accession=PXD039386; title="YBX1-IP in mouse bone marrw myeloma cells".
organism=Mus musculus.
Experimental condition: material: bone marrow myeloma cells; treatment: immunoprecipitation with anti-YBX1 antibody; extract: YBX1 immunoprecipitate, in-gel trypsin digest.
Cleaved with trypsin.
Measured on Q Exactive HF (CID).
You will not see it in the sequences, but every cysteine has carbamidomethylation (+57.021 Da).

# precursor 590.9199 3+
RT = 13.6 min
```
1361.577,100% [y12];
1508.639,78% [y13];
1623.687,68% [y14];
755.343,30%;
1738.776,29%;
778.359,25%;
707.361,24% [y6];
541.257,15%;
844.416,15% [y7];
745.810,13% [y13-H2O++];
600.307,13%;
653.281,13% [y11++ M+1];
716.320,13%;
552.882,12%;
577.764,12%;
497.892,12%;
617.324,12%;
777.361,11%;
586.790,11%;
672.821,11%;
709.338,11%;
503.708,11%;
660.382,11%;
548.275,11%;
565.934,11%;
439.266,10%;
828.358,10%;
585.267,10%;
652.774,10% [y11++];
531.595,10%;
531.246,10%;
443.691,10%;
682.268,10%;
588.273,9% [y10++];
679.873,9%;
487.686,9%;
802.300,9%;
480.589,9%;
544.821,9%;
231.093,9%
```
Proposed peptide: FDFGEDSEHSEESKK
Match probability: 99%
Error: -0.1 ppm | Cleavages seen: 7 of 14 | Species: Mus musculus